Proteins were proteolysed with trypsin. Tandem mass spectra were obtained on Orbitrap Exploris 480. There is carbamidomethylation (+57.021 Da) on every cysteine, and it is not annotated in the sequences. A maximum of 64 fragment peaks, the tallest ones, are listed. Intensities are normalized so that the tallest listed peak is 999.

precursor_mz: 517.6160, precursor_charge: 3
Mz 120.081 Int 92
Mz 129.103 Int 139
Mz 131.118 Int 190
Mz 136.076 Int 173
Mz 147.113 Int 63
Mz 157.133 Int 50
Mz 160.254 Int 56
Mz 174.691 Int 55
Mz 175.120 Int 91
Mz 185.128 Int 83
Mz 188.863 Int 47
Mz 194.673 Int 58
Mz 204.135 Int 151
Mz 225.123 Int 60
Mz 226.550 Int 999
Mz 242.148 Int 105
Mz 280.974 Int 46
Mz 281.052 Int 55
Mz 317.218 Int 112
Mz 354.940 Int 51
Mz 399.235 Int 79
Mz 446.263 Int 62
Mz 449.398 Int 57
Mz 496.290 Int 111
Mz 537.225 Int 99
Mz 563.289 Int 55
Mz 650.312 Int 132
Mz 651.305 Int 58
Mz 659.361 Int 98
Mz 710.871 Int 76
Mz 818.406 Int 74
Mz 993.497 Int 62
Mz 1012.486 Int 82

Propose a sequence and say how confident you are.
1. IQALLGHADWELGK: 99%

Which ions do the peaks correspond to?
  204.135 y2
  129.103 y1-H2O
  317.218 y3
  242.148 b2
  1012.486 y9
  710.871 y13-NH3(2+)
  818.406 y7
  147.113 y1
  446.263 y4
  225.123 b2-NH3
  563.289 y10(2+)
Probably mixed in: RLEPYQIICAMR [z=3] - y1 175.120, b3 399.235, b4 496.290, y4 537.225, y5 650.312